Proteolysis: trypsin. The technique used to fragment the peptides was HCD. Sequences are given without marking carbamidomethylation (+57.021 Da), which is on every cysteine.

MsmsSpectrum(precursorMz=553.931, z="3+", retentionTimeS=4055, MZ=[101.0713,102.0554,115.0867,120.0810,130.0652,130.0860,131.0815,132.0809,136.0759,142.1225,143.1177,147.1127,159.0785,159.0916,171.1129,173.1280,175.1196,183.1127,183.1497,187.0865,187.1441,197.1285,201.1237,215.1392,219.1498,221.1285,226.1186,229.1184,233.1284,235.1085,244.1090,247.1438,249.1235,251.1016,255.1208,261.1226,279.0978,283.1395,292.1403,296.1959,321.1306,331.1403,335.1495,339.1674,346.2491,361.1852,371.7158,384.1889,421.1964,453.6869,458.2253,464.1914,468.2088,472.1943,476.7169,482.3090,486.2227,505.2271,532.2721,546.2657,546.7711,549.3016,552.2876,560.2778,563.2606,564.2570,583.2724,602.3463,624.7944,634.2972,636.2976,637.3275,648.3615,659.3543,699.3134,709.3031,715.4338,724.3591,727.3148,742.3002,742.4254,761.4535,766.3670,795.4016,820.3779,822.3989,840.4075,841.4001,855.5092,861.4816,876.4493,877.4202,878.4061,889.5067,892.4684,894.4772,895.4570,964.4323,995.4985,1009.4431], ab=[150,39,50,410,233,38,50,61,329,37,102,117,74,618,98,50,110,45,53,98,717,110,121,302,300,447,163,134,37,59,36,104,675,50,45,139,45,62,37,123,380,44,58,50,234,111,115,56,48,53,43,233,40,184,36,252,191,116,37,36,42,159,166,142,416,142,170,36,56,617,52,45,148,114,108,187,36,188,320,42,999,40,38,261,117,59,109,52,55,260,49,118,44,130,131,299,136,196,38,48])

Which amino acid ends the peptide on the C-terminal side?
Arginine (R)

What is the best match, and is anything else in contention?
QEDIPISGWAVECR 99%

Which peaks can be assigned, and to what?
101.0713 a1
102.0554 E immonium
159.0916 W immonium
175.1196 y1
331.1403 SGW internal
335.1495 y2
458.2253 a4
464.1914 y3
468.2088 b4-H2O
486.2227 b4
563.2606 y4
583.2724 b5
634.2972 y5
766.3670 y13++
820.3779 y6
822.3989 b8-H2O
840.4075 b8
964.4323 y8